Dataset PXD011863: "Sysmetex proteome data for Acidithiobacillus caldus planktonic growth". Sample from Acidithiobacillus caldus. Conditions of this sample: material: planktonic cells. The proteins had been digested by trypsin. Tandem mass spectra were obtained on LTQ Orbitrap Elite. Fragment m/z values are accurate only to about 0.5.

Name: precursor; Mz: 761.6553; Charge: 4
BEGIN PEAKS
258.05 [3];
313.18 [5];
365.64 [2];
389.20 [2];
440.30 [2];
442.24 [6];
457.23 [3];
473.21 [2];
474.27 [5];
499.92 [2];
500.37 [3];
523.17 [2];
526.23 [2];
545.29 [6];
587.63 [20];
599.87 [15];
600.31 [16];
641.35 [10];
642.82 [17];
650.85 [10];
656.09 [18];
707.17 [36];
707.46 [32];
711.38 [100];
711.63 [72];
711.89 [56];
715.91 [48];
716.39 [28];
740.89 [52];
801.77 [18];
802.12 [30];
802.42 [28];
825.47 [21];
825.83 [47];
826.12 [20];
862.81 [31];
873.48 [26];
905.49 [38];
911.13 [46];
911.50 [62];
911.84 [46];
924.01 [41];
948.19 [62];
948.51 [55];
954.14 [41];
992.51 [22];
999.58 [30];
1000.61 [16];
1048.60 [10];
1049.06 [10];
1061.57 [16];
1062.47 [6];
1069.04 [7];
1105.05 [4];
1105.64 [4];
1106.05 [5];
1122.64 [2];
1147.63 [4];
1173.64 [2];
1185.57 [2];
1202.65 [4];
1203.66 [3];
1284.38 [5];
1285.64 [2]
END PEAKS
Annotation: 474.27 [y4]; 545.29 [y5 +A]; 802.12 [y7 +QE]; 715.91 [y12++]; 992.51 [y17++]; 1048.60 [y18++ +I]; 1105.05 [y19++ +L]; 1173.64 [y20++ +H]; 801.77 [y21+++ +G]; 825.47 [y22+++ +A]; 911.13 [y24+++ +EQ]; 954.14 [y25+++ +Q]; 313.18 [b3 +AIQ]; 442.24 [b4 +E]; 641.35 [b6 +QA]; 948.19 [b9 +GHL]; 1061.57 [b10 +I]; 600.31 [b11++ +H]; 1185.57 [b21++]; 1285.64 [b23++ +EA]; 1062.47 [b10 iso1]
Suggested sequence: AIQEQAGHLIHTSNLYRVPLQEALGER (99%)
Theoretical neutral mass: 3042.5999 Da
Mass error: -2.6 ppm
Matched intensity: 28%
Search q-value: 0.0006
Protein match: Acetylornithine aminotransferase (argD, A0A1E7YK30)
Order not shown by the fragments: A1-I2, T12-L15, Y16-L20, L24-R27